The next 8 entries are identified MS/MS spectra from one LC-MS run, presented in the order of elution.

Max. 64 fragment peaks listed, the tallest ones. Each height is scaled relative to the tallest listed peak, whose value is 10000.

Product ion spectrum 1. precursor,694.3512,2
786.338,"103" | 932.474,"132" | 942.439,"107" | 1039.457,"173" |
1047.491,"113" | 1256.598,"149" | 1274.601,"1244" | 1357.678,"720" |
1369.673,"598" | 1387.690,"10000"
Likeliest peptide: SPRDNSERNLSL (confidence 0.90)
Error: +1.9 ppm; Matched intensity: 80%
Labelled peaks:
786.338,"103" <b7> | 932.474,"132" <y8> | 942.439,"107" <b8> | 1039.457,"173" <b9-NH3> |
1047.491,"113" <?> | 1256.598,"149" <b11> | 1274.601,"1244" <?> | 1357.678,"720" <?> |
1369.673,"598" <?> | 1387.690,"10000" <p>

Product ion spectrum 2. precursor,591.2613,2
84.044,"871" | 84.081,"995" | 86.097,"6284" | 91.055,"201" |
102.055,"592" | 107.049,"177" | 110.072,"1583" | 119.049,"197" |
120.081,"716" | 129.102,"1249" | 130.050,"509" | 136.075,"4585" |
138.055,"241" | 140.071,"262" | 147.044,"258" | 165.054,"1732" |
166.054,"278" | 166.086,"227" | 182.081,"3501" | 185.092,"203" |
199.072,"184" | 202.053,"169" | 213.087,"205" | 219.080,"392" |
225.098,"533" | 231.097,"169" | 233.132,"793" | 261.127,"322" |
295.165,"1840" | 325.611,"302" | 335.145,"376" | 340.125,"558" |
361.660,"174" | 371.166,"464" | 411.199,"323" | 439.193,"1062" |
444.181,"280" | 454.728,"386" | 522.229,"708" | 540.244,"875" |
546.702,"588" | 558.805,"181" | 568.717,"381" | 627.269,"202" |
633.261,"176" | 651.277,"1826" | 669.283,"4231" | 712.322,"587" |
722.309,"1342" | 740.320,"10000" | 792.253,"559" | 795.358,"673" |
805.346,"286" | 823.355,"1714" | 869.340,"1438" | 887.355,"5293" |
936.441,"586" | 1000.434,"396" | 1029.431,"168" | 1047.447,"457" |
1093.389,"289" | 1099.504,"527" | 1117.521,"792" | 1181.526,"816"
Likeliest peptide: HSDVTEAM[+15.9949]LY (confidence 0.99)
Error: +0.9 ppm; Matched intensity: 78%
Labelled peaks:
84.044,"871" <immonium E-H2O> | 84.081,"995" <?> | 86.097,"6284" <immonium L/I> | 91.055,"201" <?> |
102.055,"592" <immonium E> | 107.049,"177" <?> | 110.072,"1583" <immonium H> | 119.049,"197" <?> |
120.081,"716" <?> | 129.102,"1249" <?> | 130.050,"509" <?> | 136.075,"4585" <immonium Y> |
138.055,"241" <?> | 140.071,"262" <?> | 147.044,"258" <?> | 165.054,"1732" <?> |
166.054,"278" <?> | 166.086,"227" <?> | 182.081,"3501" <y1> | 185.092,"203" <?> |
199.072,"184" <?> | 202.053,"169" <?> | 213.087,"205" <int. TE-H2O> | 219.080,"392" <int. AM[+15.9949]> |
225.098,"533" <b2> | 231.097,"169" <int. TE> | 233.132,"793" <int. M[+15.9949]L-CO> | 261.127,"322" <int. M[+15.9949]L> |
295.165,"1840" <y2> | 325.611,"302" <?> | 335.145,"376" <b6++> | 340.125,"558" <b3> |
361.660,"174" <b7-H2O++> | 371.166,"464" <?> | 411.199,"323" <a4> | 439.193,"1062" <b4> |
444.181,"280" <b8++> | 454.728,"386" <?> | 522.229,"708" <b5-H2O> | 540.244,"875" <b5> |
546.702,"588" <?> | 558.805,"181" <?> | 568.717,"381" <?> | 627.269,"202" <?> |
633.261,"176" <?> | 651.277,"1826" <b6-H2O> | 669.283,"4231" <b6> | 712.322,"587" <a7> |
722.309,"1342" <b7-H2O> | 740.320,"10000" <b7> | 792.253,"559" <?> | 795.358,"673" <?> |
805.346,"286" <?> | 823.355,"1714" <b8-CH4SO> | 869.340,"1438" <b8-H2O> | 887.355,"5293" <b8> |
936.441,"586" <b9-CH4SO> | 1000.434,"396" <b9> | 1029.431,"168" <?> | 1047.447,"457" <?> |
1093.389,"289" <?> | 1099.504,"527" <?> | 1117.521,"792" <?> | 1181.526,"816" <?>

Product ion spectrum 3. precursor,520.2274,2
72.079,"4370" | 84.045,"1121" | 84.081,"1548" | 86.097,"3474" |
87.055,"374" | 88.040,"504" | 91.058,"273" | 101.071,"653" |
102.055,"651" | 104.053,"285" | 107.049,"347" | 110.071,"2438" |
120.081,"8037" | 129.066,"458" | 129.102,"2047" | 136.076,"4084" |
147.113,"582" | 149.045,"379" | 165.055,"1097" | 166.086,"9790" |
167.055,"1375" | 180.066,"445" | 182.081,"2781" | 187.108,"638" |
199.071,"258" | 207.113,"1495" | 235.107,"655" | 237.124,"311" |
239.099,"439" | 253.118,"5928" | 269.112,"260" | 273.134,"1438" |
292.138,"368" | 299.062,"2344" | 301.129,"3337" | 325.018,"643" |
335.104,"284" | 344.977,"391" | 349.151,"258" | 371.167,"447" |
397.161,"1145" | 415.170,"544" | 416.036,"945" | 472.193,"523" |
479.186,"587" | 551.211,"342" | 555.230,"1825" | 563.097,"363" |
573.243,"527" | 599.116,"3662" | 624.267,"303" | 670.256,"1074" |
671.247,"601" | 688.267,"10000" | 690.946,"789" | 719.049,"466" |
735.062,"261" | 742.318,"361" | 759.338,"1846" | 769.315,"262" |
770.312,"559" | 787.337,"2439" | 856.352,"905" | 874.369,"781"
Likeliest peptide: HYNGTDVSF (confidence 0.99)
Error: -0.4 ppm; Matched intensity: 66%
Labelled peaks:
72.079,"4370" <immonium V> | 84.045,"1121" <?> | 84.081,"1548" <?> | 86.097,"3474" <?> |
87.055,"374" <immonium N> | 88.040,"504" <immonium D> | 91.058,"273" <?> | 101.071,"653" <?> |
102.055,"651" <?> | 104.053,"285" <?> | 107.049,"347" <?> | 110.071,"2438" <immonium H> |
120.081,"8037" <immonium F> | 129.066,"458" <?> | 129.102,"2047" <?> | 136.076,"4084" <immonium Y> |
147.113,"582" <?> | 149.045,"379" <?> | 165.055,"1097" <?> | 166.086,"9790" <y1> |
167.055,"1375" <?> | 180.066,"445" <?> | 182.081,"2781" <?> | 187.108,"638" <int. VS> |
199.071,"258" <?> | 207.113,"1495" <?> | 235.107,"655" <y2-H2O> | 237.124,"311" <?> |
239.099,"439" <?> | 253.118,"5928" <y2> | 269.112,"260" <?> | 273.134,"1438" <a2> |
292.138,"368" <?> | 299.062,"2344" <?> | 301.129,"3337" <b2> | 325.018,"643" <?> |
335.104,"284" <?> | 344.977,"391" <?> | 349.151,"258" <?> | 371.167,"447" <?> |
397.161,"1145" <b3-H2O> | 415.170,"544" <b3> | 416.036,"945" <?> | 472.193,"523" <b4> |
479.186,"587" <?> | 551.211,"342" <?> | 555.230,"1825" <b5-H2O> | 563.097,"363" <?> |
573.243,"527" <b5> | 599.116,"3662" <?> | 624.267,"303" <?> | 670.256,"1074" <b6-H2O> |
671.247,"601" <b6-NH3> | 688.267,"10000" <b6> | 690.946,"789" <?> | 719.049,"466" <?> |
735.062,"261" <?> | 742.318,"361" <?> | 759.338,"1846" <a7> | 769.315,"262" <?> |
770.312,"559" <b7-NH3> | 787.337,"2439" <b7> | 856.352,"905" <b8-H2O> | 874.369,"781" <b8>

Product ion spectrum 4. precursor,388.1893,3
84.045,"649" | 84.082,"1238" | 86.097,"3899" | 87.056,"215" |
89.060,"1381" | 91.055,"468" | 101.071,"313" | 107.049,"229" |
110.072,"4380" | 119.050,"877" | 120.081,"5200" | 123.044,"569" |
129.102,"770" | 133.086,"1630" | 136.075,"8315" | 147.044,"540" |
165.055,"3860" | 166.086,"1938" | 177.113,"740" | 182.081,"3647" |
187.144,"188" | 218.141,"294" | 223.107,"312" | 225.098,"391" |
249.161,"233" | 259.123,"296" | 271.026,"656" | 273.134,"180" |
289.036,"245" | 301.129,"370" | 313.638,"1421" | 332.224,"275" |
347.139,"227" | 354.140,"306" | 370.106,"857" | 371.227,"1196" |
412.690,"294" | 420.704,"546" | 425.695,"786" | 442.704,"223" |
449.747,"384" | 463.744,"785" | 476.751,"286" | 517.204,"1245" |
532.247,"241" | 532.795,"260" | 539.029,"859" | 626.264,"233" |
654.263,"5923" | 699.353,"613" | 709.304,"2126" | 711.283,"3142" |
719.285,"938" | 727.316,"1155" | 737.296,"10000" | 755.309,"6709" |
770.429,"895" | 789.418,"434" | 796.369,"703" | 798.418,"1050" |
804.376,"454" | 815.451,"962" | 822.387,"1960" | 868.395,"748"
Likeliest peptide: HSEYHTLLY (confidence 0.99)
Error: +0.5 ppm; Matched intensity: 53%
Labelled peaks:
84.045,"649" <immonium E-H2O> | 84.082,"1238" <?> | 86.097,"3899" <immonium L/I> | 87.056,"215" <?> |
89.060,"1381" <?> | 91.055,"468" <?> | 101.071,"313" <?> | 107.049,"229" <?> |
110.072,"4380" <immonium H> | 119.050,"877" <?> | 120.081,"5200" <?> | 123.044,"569" <?> |
129.102,"770" <?> | 133.086,"1630" <?> | 136.075,"8315" <immonium Y> | 147.044,"540" <?> |
165.055,"3860" <?> | 166.086,"1938" <?> | 177.113,"740" <?> | 182.081,"3647" <y1> |
187.144,"188" <?> | 218.141,"294" <?> | 223.107,"312" <?> | 225.098,"391" <b2> |
249.161,"233" <?> | 259.123,"296" <?> | 271.026,"656" <?> | 273.134,"180" <int. YH-CO> |
289.036,"245" <?> | 301.129,"370" <int. YH> | 313.638,"1421" <?> | 332.224,"275" <?> |
347.139,"227" <?> | 354.140,"306" <b3> | 370.106,"857" <?> | 371.227,"1196" <?> |
412.690,"294" <?> | 420.704,"546" <?> | 425.695,"786" <b7-H2O++> | 442.704,"223" <?> |
449.747,"384" <?> | 463.744,"785" <?> | 476.751,"286" <?> | 517.204,"1245" <b4> |
532.247,"241" <?> | 532.795,"260" <?> | 539.029,"859" <?> | 626.264,"233" <a5> |
654.263,"5923" <b5> | 699.353,"613" <?> | 709.304,"2126" <?> | 711.283,"3142" <?> |
719.285,"938" <?> | 727.316,"1155" <a6> | 737.296,"10000" <b6-H2O> | 755.309,"6709" <b6> |
770.429,"895" <?> | 789.418,"434" <?> | 796.369,"703" <?> | 798.418,"1050" <?> |
804.376,"454" <?> | 815.451,"962" <?> | 822.387,"1960" <?> | 868.395,"748" <b7>

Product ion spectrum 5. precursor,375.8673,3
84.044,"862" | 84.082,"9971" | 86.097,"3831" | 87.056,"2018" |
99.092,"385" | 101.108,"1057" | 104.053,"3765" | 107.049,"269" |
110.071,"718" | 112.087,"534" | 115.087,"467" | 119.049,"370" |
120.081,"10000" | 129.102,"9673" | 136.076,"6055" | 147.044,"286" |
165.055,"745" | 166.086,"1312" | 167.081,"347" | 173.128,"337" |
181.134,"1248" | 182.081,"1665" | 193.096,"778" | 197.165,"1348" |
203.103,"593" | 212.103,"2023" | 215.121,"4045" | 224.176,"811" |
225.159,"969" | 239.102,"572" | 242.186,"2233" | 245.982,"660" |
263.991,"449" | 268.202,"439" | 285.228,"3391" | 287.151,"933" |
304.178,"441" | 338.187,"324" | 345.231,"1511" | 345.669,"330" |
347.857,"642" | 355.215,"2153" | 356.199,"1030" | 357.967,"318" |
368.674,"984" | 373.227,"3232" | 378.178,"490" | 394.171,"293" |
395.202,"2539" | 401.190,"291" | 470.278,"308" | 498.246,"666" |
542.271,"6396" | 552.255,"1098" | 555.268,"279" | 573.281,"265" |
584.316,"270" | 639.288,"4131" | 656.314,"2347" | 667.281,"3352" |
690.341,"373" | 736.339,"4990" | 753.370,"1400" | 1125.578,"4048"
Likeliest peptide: KIMPNFRGY (confidence 0.99)
Error: -0.0 ppm; Matched intensity: 65%
Labelled peaks:
84.044,"862" <?> | 84.082,"9971" <immonium K-NH3> | 86.097,"3831" <immonium L/I> | 87.056,"2018" <immonium N> |
99.092,"385" <?> | 101.108,"1057" <a1> | 104.053,"3765" <immonium M> | 107.049,"269" <?> |
110.071,"718" <?> | 112.087,"534" <immonium R-NH3> | 115.087,"467" <?> | 119.049,"370" <?> |
120.081,"10000" <immonium F> | 129.102,"9673" <?> | 136.076,"6055" <immonium Y> | 147.044,"286" <?> |
165.055,"745" <?> | 166.086,"1312" <?> | 167.081,"347" <?> | 173.128,"337" <?> |
181.134,"1248" <?> | 182.081,"1665" <y1> | 193.096,"778" <?> | 197.165,"1348" <?> |
203.103,"593" <?> | 212.103,"2023" <int. PN> | 215.121,"4045" <?> | 224.176,"811" <b2-H2O> |
225.159,"969" <b2-NH3> | 239.102,"572" <y2> | 242.186,"2233" <b2> | 245.982,"660" <?> |
263.991,"449" <?> | 268.202,"439" <?> | 285.228,"3391" <?> | 287.151,"933" <?> |
304.178,"441" <int. FR> | 338.187,"324" <?> | 345.231,"1511" <a3> | 345.669,"330" <?> |
347.857,"642" <?> | 355.215,"2153" <b3-H2O> | 356.199,"1030" <b3-NH3> | 357.967,"318" <?> |
368.674,"984" <y6-NH3++> | 373.227,"3232" <b3> | 378.178,"490" <y3-NH3> | 394.171,"293" <?> |
395.202,"2539" <y3> | 401.190,"291" <?> | 470.278,"308" <b4> | 498.246,"666" <?> |
542.271,"6396" <y4> | 552.255,"1098" <?> | 555.268,"279" <?> | 573.281,"265" <?> |
584.316,"270" <b5> | 639.288,"4131" <y5-NH3> | 656.314,"2347" <y5> | 667.281,"3352" <?> |
690.341,"373" <?> | 736.339,"4990" <y6-NH3> | 753.370,"1400" <y6> | 1125.578,"4048" <?>

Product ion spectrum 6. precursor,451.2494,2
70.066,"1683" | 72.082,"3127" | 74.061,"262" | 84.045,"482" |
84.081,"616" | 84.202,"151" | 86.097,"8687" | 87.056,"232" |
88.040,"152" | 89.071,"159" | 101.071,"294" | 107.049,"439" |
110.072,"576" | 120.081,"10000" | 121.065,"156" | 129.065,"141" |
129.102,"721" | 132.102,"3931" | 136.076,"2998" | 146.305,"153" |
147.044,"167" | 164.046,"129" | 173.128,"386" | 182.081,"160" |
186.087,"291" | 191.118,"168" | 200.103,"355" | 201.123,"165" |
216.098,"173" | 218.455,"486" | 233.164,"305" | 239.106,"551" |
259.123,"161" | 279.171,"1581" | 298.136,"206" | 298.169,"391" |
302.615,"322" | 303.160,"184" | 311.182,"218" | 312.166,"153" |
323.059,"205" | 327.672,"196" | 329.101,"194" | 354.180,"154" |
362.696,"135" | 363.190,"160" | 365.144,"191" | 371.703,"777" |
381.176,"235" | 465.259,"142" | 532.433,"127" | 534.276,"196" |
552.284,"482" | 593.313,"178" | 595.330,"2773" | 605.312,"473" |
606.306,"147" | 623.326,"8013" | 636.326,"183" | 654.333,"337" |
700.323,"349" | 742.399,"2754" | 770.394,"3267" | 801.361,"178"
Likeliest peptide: GPRGPSAFI (confidence 0.99)
Error: +2.8 ppm; Matched intensity: 70%
Labelled peaks:
70.066,"1683" <immonium P> | 72.082,"3127" <?> | 74.061,"262" <?> | 84.045,"482" <?> |
84.081,"616" <?> | 84.202,"151" <?> | 86.097,"8687" <immonium L/I> | 87.056,"232" <?> |
88.040,"152" <?> | 89.071,"159" <?> | 101.071,"294" <?> | 107.049,"439" <?> |
110.072,"576" <?> | 120.081,"10000" <immonium F> | 121.065,"156" <?> | 129.065,"141" <?> |
129.102,"721" <?> | 132.102,"3931" <y1> | 136.076,"2998" <?> | 146.305,"153" <?> |
147.044,"167" <?> | 164.046,"129" <?> | 173.128,"386" <?> | 182.081,"160" <?> |
186.087,"291" <?> | 191.118,"168" <?> | 200.103,"355" <?> | 201.123,"165" <?> |
216.098,"173" <?> | 218.455,"486" <?> | 233.164,"305" <?> | 239.106,"551" <?> |
259.123,"161" <?> | 279.171,"1581" <y2> | 298.136,"206" <?> | 298.169,"391" <?> |
302.615,"322" <?> | 303.160,"184" <b7-H2O++> | 311.182,"218" <b3> | 312.166,"153" <b7++> |
323.059,"205" <?> | 327.672,"196" <?> | 329.101,"194" <?> | 354.180,"154" <?> |
362.696,"135" <?> | 363.190,"160" <?> | 365.144,"191" <?> | 371.703,"777" <?> |
381.176,"235" <?> | 465.259,"142" <b5> | 532.433,"127" <?> | 534.276,"196" <b6-H2O> |
552.284,"482" <b6> | 593.313,"178" <?> | 595.330,"2773" <a7> | 605.312,"473" <b7-H2O> |
606.306,"147" <?> | 623.326,"8013" <b7> | 636.326,"183" <?> | 654.333,"337" <?> |
700.323,"349" <?> | 742.399,"2754" <a8> | 770.394,"3267" <b8> | 801.361,"178" <?>

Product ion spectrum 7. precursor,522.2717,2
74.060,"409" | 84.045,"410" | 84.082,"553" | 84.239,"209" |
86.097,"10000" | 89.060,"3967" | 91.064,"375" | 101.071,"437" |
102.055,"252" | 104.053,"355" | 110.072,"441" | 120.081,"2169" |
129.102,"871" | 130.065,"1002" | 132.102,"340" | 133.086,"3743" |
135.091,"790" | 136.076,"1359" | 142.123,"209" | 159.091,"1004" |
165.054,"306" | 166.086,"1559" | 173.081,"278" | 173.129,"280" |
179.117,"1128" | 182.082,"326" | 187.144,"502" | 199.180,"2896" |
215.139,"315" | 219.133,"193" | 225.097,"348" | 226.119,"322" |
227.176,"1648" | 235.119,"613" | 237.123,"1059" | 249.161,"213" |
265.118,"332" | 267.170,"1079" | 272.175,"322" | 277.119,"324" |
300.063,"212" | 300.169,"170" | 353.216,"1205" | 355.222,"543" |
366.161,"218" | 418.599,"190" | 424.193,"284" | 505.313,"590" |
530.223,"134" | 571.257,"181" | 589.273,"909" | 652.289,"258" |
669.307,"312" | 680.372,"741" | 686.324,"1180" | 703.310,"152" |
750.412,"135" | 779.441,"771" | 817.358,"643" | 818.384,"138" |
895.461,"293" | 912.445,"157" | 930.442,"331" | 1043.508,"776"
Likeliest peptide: LLMPHSAQF (confidence 0.99)
Error: +1.8 ppm; Matched intensity: 48%
Labelled peaks:
74.060,"409" <?> | 84.045,"410" <immonium Q-NH3> | 84.082,"553" <?> | 84.239,"209" <?> |
86.097,"10000" <immonium L/I> | 89.060,"3967" <?> | 91.064,"375" <?> | 101.071,"437" <immonium Q> |
102.055,"252" <?> | 104.053,"355" <immonium M> | 110.072,"441" <immonium H> | 120.081,"2169" <immonium F> |
129.102,"871" <?> | 130.065,"1002" <?> | 132.102,"340" <?> | 133.086,"3743" <?> |
135.091,"790" <?> | 136.076,"1359" <?> | 142.123,"209" <?> | 159.091,"1004" <?> |
165.054,"306" <?> | 166.086,"1559" <y1> | 173.081,"278" <?> | 173.129,"280" <?> |
179.117,"1128" <?> | 182.082,"326" <?> | 187.144,"502" <?> | 199.180,"2896" <a2> |
215.139,"315" <?> | 219.133,"193" <?> | 225.097,"348" <int. HS> | 226.119,"322" <?> |
227.176,"1648" <b2> | 235.119,"613" <int. PH> | 237.123,"1059" <?> | 249.161,"213" <?> |
265.118,"332" <?> | 267.170,"1079" <?> | 272.175,"322" <?> | 277.119,"324" <y2-NH3> |
300.063,"212" <?> | 300.169,"170" <?> | 353.216,"1205" <?> | 355.222,"543" <?> |
366.161,"218" <int. MPH> | 418.599,"190" <?> | 424.193,"284" <int. HSAQ> | 505.313,"590" <?> |
530.223,"134" <?> | 571.257,"181" <y5-H2O> | 589.273,"909" <y5> | 652.289,"258" <?> |
669.307,"312" <y6-NH3> | 680.372,"741" <?> | 686.324,"1180" <y6> | 703.310,"152" <?> |
750.412,"135" <?> | 779.441,"771" <?> | 817.358,"643" <y7> | 818.384,"138" <?> |
895.461,"293" <?> | 912.445,"157" <y8-H2O> | 930.442,"331" <y8> | 1043.508,"776" <?>

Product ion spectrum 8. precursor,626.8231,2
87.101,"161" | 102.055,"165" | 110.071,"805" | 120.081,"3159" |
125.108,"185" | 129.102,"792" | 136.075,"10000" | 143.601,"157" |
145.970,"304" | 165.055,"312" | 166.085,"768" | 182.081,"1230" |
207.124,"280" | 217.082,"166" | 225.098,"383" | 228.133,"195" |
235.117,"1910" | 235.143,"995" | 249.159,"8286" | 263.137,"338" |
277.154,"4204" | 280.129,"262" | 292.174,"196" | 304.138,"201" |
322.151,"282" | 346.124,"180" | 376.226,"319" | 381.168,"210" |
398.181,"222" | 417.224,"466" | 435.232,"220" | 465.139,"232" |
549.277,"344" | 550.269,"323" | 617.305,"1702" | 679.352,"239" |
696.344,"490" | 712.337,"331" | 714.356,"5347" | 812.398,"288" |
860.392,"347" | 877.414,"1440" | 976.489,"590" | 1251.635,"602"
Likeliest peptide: LYVYPHSLNF (confidence 0.99)
Error: +2.3 ppm; Matched intensity: 87%
Labelled peaks:
87.101,"161" <?> | 102.055,"165" <?> | 110.071,"805" <immonium H> | 120.081,"3159" <immonium F> |
125.108,"185" <?> | 129.102,"792" <?> | 136.075,"10000" <immonium Y> | 143.601,"157" <?> |
145.970,"304" <?> | 165.055,"312" <?> | 166.085,"768" <y1> | 182.081,"1230" <?> |
207.124,"280" <int. PH-CO> | 217.082,"166" <?> | 225.098,"383" <int. HS> | 228.133,"195" <int. LN> |
235.117,"1910" <int. PH> | 235.143,"995" <int. YV-CO> | 249.159,"8286" <a2> | 263.137,"338" <int. YV> |
277.154,"4204" <b2> | 280.129,"262" <y2> | 292.174,"196" <?> | 304.138,"201" <int. PHS-H2O> |
322.151,"282" <int. PHS> | 346.124,"180" <?> | 376.226,"319" <b3> | 381.168,"210" <?> |
398.181,"222" <int. YPH> | 417.224,"466" <?> | 435.232,"220" <int. PHSL> | 465.139,"232" <?> |
549.277,"344" <int. PHSLN> | 550.269,"323" <?> | 617.305,"1702" <y5> | 679.352,"239" <?> |
696.344,"490" <y6-H2O> | 712.337,"331" <?> | 714.356,"5347" <y6> | 812.398,"288" <?> |
860.392,"347" <y7-NH3> | 877.414,"1440" <y7> | 976.489,"590" <y8> | 1251.635,"602" <?>

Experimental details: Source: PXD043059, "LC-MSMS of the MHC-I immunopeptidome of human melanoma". The biological source of the sample is Homo sapiens. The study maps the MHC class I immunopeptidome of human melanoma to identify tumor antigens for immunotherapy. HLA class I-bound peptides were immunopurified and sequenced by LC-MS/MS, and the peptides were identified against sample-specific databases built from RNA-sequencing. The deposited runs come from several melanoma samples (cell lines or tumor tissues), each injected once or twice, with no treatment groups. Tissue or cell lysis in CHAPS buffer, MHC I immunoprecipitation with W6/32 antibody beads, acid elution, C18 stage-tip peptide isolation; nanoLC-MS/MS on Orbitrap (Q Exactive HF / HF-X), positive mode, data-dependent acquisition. Conditions of this sample: extract: MHC class I immunoprecipitated peptides. No digest: the peptides were measured without adding a protease.